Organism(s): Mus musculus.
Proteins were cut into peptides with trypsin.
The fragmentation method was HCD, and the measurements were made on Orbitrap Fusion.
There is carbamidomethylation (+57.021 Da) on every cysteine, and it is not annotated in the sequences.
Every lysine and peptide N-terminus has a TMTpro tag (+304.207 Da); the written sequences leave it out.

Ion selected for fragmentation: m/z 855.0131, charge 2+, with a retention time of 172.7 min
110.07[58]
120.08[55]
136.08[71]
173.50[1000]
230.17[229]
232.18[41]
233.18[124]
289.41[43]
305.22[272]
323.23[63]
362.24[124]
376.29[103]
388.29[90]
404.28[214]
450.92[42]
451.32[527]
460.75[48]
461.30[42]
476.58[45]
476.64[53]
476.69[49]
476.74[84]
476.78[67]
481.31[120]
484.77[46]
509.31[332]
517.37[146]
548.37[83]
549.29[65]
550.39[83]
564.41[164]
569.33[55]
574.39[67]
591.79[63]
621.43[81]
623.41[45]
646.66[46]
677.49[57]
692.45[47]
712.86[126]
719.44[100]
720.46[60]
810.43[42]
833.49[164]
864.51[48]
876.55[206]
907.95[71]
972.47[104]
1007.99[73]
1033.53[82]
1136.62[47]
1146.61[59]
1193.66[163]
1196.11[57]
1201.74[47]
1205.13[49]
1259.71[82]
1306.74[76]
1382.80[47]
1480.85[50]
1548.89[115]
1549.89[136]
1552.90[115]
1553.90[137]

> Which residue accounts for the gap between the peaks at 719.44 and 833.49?
For a gap of 114.05, the match is asparagine (N), with residue mass 114.04.

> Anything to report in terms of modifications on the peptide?
No.

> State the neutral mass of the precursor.
Take the m/z, subtract 1.00728, multiply what remains by 2, and you get 1708.012 Da.

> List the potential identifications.
GFPINPNTLK
How sure: high, 99%
Alternative assignments: none close

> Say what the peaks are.
120.08 is imm(F), 305.22 is cleaved tag, 362.24 is b1, 451.32 is y1, 481.31 is a2, 509.31 is b2, 564.41 is y2, 719.44 is b4, 833.49 is b5, 876.55 is y5

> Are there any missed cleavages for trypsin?
It has none.

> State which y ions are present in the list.
y1, y2 and y5.

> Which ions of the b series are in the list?
b1, b2, b4 and b5.

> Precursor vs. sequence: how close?
Expected m/z 855.0157; deviation -3.1 ppm.